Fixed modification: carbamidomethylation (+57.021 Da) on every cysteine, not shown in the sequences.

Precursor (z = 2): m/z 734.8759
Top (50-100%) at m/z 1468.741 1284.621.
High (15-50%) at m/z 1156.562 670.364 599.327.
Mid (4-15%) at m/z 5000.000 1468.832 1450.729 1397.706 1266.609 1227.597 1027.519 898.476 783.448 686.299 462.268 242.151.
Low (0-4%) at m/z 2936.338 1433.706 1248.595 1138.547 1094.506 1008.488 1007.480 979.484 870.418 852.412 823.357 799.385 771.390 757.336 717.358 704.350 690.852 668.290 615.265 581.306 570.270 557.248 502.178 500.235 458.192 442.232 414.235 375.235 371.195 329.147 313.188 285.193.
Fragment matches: 375.235 = y3 +SIR | 462.268 = y4 +S | 599.327 = y5 +H | 670.364 = y6 +A | 783.448 = y7 +L | 898.476 = y8 +D | 1027.519 = y9 +E | 1156.562 = y10 +E | 1227.597 = y11 +A | 1284.621 = y12 +G | 1397.706 = y13 +I | 242.151 = b3 +AIG | 313.188 = b4 +A | 442.232 = b5 +E | 686.299 = b7 +ED | 799.385 = b8 +L | 870.418 = b9 +A | 1007.480 = b10 +H | 1094.506 = b11 +S | 1138.547 = y10-18 | 570.270 = y10-17^2 | 1266.609 = y12-18 | 668.290 = b7-18 | 852.412 = b9-18 | 285.193 = a4 | 414.235 = a5 | 771.390 = a8 | 979.484 = a10 | 1468.741 = precursor | 371.195 = internal IGAE
Call: AIGAEEDLAHSSIR [99%]
PTMs: none; Molecular formula: C61H101N19O23; Monoisotopic mass: 1467.7318 Da; Mass error: +3.7 ppm; Bond coverage: 11 of 13; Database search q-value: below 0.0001; Measured neutral mass: 1467.737 Da

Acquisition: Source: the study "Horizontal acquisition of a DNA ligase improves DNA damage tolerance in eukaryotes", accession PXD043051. Species: Adineta vaga. Sample conditions: material: whole animal soluble protein extract. Protease for the digest: trypsin. These spectra were measured on timsTOF Pro.